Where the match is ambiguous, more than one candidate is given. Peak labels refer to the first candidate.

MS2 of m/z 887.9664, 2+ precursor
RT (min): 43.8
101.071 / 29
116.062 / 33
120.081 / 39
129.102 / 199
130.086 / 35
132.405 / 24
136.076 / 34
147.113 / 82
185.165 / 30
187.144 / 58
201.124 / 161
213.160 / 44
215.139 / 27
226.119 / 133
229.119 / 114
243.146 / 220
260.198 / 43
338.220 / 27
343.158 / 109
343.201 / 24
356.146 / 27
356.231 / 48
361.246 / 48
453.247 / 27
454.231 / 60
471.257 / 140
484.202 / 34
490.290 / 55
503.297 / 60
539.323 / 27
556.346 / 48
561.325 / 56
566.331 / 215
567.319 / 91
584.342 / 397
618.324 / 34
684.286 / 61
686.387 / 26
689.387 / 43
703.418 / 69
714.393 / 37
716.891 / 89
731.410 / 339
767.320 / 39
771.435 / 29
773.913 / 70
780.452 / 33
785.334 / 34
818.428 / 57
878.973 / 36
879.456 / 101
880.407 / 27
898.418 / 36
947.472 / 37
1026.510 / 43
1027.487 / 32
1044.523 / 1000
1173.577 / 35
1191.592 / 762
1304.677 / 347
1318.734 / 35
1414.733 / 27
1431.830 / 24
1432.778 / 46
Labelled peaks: 101.071 immonium Q, 120.081 immonium F, 129.102 y1-H2O, 130.086 y1-NH3, 147.113 y1, 187.144 TL-CO internal, 201.124 a2, 215.139 TL internal, 229.119 b2, 243.146 NK internal, 260.198 y2, 356.146 PEE internal, 356.231 INK internal, 361.246 y3, 453.247 b4-H2O, 454.231 b4-NH3, 471.257 b4, 484.202 PEEQ internal, 490.290 y4, 503.297 NKLF internal, 556.346 a5, 561.325 y5, 566.331 b5-H2O, 567.319 b5-NH3, 584.342 b5, 684.286 PEEQAE internal, 689.387 y6, 703.418 a6, 716.891 y12 2+, 731.410 b6, 773.913 y13 2+, 818.428 y7, 879.456 parent-NH3 2+, 947.472 y8, 1026.510 y9-H2O, 1044.523 y9, 1173.577 y10-H2O, 1191.592 y10, 1304.677 y11, 1432.778 y12
Suggested sequence: DINKLFPEEQAETLK
Posterior probability: 50%
Close rivals: DINKLFPEEQAETIK (50%)

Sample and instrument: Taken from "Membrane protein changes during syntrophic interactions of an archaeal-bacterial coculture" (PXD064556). The study covers Nitratidesulfovibrio vulgaris str. Hildenborough and Methanococcus maripaludis S2. Sample conditions: treatment: monoculture; material: whole cells; medium: CCMA medium, anaerobic, 37 °C; time: stationary phase. For digestion, trypsin was used. For these measurements the instrument was Orbitrap Exploris 480 and fragmentation was done by HCD.